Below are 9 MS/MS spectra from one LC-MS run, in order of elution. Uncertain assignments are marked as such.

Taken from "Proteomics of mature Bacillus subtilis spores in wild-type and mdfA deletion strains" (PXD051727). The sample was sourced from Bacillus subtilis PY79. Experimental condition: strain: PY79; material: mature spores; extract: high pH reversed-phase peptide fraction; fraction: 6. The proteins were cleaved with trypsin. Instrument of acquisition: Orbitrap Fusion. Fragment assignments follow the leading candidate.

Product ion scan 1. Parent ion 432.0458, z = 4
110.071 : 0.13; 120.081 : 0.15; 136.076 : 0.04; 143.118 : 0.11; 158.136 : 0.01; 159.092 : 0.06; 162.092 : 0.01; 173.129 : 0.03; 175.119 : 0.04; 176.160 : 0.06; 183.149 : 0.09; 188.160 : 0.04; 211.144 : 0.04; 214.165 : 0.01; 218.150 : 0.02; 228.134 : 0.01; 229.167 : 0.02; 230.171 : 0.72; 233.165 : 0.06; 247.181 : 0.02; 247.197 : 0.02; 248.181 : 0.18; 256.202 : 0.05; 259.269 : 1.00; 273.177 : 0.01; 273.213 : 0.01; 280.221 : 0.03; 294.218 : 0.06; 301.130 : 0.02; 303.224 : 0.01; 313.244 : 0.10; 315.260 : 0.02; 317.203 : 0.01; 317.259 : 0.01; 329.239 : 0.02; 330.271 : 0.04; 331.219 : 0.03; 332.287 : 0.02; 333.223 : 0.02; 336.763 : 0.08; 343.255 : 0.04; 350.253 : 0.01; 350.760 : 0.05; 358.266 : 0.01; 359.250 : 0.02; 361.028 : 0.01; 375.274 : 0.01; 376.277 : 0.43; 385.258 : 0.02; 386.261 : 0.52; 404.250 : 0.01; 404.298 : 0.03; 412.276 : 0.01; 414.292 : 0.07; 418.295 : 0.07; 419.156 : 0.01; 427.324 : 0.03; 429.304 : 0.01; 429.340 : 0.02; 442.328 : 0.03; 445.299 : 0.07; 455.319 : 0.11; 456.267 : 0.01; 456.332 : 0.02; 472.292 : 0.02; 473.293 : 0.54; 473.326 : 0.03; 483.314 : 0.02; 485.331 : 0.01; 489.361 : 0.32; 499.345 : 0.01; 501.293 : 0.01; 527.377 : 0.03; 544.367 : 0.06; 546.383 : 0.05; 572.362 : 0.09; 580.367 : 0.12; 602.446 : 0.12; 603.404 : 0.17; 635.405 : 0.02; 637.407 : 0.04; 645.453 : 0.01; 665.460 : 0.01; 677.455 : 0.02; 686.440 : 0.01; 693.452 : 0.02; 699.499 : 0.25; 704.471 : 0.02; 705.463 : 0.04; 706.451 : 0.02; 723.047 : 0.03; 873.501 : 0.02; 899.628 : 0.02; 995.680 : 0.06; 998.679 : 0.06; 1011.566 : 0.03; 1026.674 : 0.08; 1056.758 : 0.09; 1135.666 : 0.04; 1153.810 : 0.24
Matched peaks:
230.171 whole tag
350.253 y4++
358.266 y1-H2O
359.250 y1-NH3
376.277 y1
418.295 y7+++
445.299 a2
456.267 b2-NH3
473.293 b2
489.361 y2
544.367 a3
572.362 b3
602.446 y3
665.460 int. PK[+229.1629]PL
699.499 y4
998.679 a5
1026.674 b5
1056.758 y5
1153.810 y6
Proposed peptides: {"DK[+229.1629]VPK[+229.1629]PLLK[+229.1629]": "99%"}

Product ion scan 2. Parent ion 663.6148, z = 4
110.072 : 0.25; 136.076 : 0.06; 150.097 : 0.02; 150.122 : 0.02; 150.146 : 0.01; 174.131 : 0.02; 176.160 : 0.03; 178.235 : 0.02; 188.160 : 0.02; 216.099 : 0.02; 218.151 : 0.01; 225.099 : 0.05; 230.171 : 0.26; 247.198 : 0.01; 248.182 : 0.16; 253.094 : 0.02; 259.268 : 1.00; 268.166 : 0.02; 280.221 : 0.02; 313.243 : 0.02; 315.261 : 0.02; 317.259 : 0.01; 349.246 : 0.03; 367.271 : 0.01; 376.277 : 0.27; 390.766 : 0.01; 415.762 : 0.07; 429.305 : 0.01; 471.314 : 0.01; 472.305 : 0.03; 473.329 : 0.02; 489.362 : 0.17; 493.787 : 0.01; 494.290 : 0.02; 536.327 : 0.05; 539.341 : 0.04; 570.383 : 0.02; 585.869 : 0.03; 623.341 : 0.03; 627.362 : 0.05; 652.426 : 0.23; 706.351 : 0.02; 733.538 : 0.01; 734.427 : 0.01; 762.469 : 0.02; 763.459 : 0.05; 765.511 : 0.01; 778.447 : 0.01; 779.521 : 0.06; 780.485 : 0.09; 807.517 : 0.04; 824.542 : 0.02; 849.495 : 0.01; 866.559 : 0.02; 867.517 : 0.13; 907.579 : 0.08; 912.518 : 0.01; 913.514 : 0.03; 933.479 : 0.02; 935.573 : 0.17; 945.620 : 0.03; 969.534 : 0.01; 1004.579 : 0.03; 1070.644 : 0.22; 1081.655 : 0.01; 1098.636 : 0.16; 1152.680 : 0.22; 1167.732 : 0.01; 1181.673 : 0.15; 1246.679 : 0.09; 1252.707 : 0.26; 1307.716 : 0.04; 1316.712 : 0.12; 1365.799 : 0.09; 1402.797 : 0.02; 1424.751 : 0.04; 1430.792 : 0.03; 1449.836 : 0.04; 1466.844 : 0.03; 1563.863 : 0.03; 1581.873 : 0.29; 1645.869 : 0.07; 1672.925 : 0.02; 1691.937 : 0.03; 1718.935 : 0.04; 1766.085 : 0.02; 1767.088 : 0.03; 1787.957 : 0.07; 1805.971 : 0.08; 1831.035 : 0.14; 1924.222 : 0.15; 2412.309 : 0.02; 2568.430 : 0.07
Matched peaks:
110.072 imm. H
136.076 imm. Y
230.171 whole tag
376.277 y1
489.362 y2
493.787 y6-H2O++
494.290 y6-H2O++ isotope
623.341 b6++
652.426 y3
762.469 y4-H2O
763.459 y4-NH3
779.521 a3
780.485 y4
807.517 b3
867.517 y5
907.579 a4
935.573 b4
1004.579 y6
1070.644 a5
1098.636 b5
1181.673 b6-CH4SO
1252.707 b7-CH4SO
1316.712 b7
1365.799 b8-CH4SO
1466.844 b9-CH4SO
1581.873 b10-CH4SO
1645.869 b10
1718.935 b11-CH4SO
1805.971 b12-CH4SO
Proposed peptides: {"[+229.1629]-K[+229.1629]GYQYM[+15.9949]AITDHSQYLK[+229.1629] at M+2": "99%"}

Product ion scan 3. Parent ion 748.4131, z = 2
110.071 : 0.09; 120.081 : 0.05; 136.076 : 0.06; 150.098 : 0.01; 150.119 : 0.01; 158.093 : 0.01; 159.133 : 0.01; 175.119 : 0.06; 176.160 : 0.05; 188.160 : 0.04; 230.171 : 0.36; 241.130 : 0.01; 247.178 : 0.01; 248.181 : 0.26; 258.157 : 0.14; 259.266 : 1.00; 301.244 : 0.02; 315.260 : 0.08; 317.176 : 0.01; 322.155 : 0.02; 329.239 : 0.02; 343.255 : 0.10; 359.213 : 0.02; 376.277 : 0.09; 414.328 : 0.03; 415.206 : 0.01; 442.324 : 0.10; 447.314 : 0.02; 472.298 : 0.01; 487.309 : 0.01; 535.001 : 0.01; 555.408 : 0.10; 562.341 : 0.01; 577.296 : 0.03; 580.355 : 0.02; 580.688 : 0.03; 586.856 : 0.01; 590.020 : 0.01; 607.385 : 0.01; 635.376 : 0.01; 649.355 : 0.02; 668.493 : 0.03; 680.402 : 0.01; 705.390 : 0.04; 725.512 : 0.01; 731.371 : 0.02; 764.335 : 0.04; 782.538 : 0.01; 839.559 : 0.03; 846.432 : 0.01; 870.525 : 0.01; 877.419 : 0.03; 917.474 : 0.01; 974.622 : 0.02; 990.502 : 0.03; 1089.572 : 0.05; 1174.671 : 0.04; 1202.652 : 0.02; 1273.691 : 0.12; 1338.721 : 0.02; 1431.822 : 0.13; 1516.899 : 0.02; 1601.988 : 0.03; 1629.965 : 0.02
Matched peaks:
136.076 imm. Y
158.093 y1-NH3
175.119 y1
230.171 whole tag
258.157 y2-CH4SO
315.260 a1
322.155 y2
343.255 b1
414.328 a2
442.324 b2
555.408 b3
668.493 b4
725.512 b5
764.335 y8-CH4SO
782.538 b6
839.559 b7
877.419 y9-CH4SO
990.502 y10-CH4SO
1089.572 y11-CH4SO
1174.671 b10
Proposed peptides: {"[+229.1629]-LVLIGGGYGN[+0.9840]M[+15.9949]R": "90%"}

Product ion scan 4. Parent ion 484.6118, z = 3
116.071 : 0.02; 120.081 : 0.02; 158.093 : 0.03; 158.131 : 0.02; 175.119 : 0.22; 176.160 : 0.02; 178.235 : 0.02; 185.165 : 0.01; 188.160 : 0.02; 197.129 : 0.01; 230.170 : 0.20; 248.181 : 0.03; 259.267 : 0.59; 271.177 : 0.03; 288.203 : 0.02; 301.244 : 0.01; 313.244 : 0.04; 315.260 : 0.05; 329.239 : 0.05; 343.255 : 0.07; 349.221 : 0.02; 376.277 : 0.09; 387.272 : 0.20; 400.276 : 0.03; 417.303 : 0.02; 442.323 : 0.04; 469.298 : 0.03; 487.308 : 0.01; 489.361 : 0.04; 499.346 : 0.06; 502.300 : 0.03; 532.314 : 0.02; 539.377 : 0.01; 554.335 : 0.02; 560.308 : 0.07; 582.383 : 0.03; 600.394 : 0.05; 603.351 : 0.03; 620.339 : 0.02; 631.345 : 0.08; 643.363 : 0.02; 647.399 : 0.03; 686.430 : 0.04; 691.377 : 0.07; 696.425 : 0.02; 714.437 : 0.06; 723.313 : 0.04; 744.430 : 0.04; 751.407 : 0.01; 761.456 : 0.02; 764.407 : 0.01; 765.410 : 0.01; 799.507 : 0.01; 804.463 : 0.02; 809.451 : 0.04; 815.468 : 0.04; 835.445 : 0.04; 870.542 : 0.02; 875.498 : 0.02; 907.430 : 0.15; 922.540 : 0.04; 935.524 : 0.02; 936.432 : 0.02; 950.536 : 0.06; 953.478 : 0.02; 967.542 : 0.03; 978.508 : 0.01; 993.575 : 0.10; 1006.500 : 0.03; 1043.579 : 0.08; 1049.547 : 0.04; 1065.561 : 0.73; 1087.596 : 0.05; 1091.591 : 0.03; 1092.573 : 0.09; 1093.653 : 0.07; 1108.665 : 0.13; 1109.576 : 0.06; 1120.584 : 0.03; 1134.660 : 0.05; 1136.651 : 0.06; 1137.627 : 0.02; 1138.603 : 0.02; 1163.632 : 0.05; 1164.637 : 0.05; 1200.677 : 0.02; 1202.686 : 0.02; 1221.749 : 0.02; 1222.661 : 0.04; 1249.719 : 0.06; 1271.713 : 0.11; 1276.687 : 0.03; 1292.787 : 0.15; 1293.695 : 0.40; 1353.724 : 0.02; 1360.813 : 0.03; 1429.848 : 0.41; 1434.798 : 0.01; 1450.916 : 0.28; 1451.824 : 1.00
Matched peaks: no ion series assigned
Proposed peptides: unidentified

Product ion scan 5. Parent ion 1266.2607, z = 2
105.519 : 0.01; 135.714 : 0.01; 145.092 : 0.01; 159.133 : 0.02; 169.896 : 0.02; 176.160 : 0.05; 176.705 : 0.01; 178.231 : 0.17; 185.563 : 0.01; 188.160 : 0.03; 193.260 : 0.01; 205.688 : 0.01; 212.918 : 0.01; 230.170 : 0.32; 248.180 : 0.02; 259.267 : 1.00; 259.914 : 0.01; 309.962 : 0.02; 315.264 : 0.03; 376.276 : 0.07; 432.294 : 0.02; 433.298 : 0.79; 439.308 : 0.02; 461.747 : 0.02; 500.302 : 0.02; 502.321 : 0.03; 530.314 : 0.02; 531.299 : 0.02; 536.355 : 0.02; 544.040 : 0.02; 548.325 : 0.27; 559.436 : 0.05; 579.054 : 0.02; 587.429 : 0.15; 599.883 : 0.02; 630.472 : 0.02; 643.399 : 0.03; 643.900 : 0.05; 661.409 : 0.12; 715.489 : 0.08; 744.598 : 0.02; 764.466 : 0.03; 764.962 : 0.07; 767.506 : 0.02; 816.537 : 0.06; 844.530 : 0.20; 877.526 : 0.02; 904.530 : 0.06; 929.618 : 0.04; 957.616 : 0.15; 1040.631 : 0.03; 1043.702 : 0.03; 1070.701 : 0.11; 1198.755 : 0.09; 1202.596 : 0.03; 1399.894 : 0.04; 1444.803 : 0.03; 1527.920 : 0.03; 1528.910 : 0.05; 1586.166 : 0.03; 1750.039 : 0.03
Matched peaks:
230.170 whole tag
376.276 y1
433.298 y2
530.314 y3-H2O
531.299 y3-NH3
548.325 y3
559.436 a1
587.429 b1
643.399 y4-H2O
661.409 y4
715.489 b2
764.466 b9++
764.962 b9++ isotope
816.537 a3
844.530 b3
904.530 y7
929.618 a4
957.616 b4
1070.701 b5
1198.755 b6
1527.920 b9
Proposed peptides: {"[+229.1629]-K[+229.1629]QELLQSLEVGSVLDGK[+229.1629] at M+1": "99%"}

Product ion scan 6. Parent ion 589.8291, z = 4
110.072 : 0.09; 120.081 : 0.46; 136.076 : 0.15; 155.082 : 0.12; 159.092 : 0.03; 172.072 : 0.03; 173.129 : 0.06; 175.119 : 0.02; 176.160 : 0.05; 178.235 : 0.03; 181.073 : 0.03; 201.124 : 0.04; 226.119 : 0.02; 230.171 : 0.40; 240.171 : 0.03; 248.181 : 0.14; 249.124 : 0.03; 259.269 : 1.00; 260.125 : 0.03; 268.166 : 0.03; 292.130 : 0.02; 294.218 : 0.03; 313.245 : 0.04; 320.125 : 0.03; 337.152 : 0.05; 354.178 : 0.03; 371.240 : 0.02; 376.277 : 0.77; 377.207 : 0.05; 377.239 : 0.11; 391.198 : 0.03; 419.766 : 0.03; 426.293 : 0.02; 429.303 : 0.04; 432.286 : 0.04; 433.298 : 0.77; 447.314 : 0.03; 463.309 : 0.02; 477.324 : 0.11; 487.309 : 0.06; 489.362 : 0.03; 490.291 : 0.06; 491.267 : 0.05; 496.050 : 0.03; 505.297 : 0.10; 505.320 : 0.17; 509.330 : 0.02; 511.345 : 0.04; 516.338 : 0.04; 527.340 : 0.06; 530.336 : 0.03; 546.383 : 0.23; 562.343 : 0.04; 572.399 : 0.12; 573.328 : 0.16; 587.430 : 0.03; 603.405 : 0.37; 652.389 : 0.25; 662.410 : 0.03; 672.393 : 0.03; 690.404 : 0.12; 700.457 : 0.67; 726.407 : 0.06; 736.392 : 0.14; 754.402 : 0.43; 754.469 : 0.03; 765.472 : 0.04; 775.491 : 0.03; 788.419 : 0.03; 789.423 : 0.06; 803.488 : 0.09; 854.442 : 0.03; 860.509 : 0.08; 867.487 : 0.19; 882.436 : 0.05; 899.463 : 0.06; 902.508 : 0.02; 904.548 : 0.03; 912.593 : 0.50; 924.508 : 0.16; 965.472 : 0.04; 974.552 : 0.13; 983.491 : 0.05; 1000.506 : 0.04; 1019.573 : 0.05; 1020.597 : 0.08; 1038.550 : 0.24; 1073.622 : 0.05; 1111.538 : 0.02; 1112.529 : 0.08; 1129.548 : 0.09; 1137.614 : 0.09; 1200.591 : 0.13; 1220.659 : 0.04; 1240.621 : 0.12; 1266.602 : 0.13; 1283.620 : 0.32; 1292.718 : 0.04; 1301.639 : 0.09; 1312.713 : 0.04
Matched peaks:
120.081 imm. F
136.076 imm. Y
155.082 int. PG
172.072 int. GN
173.129 int. VT-CO
201.124 int. VT
230.171 whole tag
268.166 int. PGI
320.125 int. N[+0.9840]GF
376.277 y1
377.207 b1
426.293 b2-CH4SO
433.298 y2
490.291 b2
527.340 b3-CH4SO
546.383 y3
573.328 b3-H2O
603.405 y4
690.404 b4-CH4SO
700.457 y5
726.407 a4
736.392 b4-H2O
754.402 b4
803.488 b5-CH4SO
860.509 b6-CH4SO
867.487 b5
904.548 y7
924.508 b6
974.552 b7-CH4SO
1019.573 y8
1038.550 b7
1073.622 b8-CH4SO
1137.614 b8
1220.659 b9-H2O
Proposed peptides: {"[+229.1629]-M[+15.9949]LTYIGNVTVN[+0.9840]GFPGIGK[+229.1629]": "90%"}

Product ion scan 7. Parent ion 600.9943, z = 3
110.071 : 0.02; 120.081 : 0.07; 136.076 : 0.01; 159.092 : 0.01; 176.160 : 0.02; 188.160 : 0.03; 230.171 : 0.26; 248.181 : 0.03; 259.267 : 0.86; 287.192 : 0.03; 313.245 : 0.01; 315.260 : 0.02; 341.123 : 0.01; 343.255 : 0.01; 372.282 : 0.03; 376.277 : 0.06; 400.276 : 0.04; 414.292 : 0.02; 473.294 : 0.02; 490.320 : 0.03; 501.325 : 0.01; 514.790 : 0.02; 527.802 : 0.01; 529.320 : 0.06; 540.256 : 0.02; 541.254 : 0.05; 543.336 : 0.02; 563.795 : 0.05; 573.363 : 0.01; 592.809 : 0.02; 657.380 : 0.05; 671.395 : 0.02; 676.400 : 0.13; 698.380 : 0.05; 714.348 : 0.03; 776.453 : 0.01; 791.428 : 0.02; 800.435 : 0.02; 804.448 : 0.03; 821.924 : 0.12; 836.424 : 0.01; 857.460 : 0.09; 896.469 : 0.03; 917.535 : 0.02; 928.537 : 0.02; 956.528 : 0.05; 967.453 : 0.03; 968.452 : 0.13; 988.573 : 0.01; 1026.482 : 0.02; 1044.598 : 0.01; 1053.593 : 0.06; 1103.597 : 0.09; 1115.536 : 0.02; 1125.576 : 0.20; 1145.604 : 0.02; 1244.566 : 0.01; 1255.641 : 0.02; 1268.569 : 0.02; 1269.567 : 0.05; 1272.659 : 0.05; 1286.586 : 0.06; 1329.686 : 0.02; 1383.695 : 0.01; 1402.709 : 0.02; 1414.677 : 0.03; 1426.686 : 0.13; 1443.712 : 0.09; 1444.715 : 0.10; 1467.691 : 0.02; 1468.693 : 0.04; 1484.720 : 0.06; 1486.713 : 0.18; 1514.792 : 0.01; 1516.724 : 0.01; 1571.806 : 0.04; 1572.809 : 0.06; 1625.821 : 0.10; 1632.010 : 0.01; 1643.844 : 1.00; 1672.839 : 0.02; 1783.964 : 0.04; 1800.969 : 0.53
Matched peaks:
120.081 imm. F
159.092 imm. W
230.171 whole tag
287.192 b1
372.282 a2
376.277 y1
400.276 b2
473.294 y2-NH3
490.320 y2
501.325 a3
529.320 b3
563.795 y7-H2O++
657.380 b4
676.400 y3
776.453 a5
804.448 b5
917.535 b6
988.573 b7
1125.576 b8
1255.641 y8-NH3
1272.659 y8
1383.695 y9-H2O
1514.792 y10
1800.969 p
Proposed peptides: {"[+229.1629]-GIEQFLADWNK[+229.1629] + a sodium ion in place of a proton (+21.982 Da) (site open)": "90%"}

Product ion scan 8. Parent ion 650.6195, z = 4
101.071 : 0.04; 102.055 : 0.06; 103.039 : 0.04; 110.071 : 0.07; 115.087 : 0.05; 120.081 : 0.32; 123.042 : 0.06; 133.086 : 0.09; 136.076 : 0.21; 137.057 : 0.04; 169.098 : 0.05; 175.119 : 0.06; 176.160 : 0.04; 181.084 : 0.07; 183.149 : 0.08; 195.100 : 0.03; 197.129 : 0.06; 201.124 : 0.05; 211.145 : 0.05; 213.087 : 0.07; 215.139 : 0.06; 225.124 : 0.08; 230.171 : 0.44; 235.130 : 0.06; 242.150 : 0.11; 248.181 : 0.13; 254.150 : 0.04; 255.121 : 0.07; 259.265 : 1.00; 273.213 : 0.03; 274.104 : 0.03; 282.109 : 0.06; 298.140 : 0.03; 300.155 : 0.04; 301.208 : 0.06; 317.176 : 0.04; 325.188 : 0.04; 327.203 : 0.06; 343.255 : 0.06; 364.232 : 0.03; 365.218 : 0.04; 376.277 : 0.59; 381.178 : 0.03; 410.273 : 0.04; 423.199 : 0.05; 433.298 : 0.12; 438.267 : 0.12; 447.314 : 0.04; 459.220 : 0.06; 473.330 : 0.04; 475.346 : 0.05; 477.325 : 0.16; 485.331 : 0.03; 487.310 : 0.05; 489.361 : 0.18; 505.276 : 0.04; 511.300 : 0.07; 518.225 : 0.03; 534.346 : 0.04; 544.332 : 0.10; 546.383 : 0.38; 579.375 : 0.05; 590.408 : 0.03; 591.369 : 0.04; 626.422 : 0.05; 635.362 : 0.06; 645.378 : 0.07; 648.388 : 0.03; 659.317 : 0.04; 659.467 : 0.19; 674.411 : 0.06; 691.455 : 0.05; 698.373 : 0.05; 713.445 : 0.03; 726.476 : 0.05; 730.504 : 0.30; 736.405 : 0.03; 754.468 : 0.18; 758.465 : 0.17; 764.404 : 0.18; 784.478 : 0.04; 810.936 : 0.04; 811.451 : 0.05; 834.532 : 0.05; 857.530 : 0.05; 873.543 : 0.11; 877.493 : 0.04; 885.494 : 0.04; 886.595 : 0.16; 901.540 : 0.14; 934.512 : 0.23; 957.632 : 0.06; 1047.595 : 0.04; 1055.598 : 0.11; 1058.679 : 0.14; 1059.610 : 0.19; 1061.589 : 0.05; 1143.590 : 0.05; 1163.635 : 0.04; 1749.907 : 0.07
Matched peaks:
102.055 imm. E
136.076 imm. Y
230.171 whole tag
376.277 y1
477.325 y2
590.408 y3
635.362 b3
691.455 y4
736.405 a4
764.404 b4
877.493 b5
934.512 b6
1047.595 b7
Proposed peptides: {"[+229.1629]-YIEELGLPAYDAMVLTLTK[+229.1629] at M+1": "99%"}

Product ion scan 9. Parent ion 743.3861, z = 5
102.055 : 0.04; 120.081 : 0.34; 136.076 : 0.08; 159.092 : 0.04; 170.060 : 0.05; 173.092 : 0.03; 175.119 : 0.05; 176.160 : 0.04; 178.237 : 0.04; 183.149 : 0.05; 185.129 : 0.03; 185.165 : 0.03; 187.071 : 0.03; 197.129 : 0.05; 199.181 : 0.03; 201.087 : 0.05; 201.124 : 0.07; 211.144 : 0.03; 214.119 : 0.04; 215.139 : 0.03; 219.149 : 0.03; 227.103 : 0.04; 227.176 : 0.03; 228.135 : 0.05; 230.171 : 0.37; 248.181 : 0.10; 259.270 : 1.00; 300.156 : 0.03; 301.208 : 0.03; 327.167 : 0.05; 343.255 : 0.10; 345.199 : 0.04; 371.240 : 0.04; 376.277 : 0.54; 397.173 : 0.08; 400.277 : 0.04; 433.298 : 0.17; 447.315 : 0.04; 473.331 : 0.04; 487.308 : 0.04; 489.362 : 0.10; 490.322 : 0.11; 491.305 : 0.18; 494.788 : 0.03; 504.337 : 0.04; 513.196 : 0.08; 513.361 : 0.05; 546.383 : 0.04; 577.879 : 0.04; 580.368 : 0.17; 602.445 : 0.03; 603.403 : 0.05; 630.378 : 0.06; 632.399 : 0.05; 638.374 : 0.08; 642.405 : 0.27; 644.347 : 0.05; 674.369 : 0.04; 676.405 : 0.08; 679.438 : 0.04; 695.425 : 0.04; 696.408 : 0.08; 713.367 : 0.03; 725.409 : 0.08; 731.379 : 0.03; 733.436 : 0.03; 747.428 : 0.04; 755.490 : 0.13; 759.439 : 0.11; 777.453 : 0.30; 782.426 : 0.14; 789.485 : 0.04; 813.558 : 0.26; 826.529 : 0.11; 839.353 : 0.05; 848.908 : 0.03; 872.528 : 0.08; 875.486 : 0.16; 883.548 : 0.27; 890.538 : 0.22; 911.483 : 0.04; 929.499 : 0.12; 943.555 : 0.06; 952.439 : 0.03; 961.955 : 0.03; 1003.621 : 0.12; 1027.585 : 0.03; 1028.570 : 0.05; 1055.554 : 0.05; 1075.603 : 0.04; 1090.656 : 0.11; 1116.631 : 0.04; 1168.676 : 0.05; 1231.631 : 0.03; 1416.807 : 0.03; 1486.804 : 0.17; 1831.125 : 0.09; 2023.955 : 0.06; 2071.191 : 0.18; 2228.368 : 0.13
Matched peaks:
102.055 imm. E
120.081 imm. F
159.092 imm. W
230.171 whole tag
327.167 int. PTGA
343.255 b1
376.277 y1
490.322 b2
491.305 y2
513.196 int. PN[+0.9840]GGGE
638.374 y3
676.405 b3
725.409 y4
759.439 b4-H2O
777.453 b4
782.426 y5
872.528 b5-H2O
890.538 b5
911.483 y6-H2O
929.499 y6
1003.621 b6
1028.570 y7
1090.656 b7
Proposed peptides: {"[+229.1629]-LFWTLLSPN[+0.9840]GGGEPTGALAEEINSVFGSFDK[+229.1629]": "75%", "[+229.1629]-LFWTLLSPNGGGEPTGALAEEIN[+0.9840]SVFGSFDK[+229.1629]": "10%"}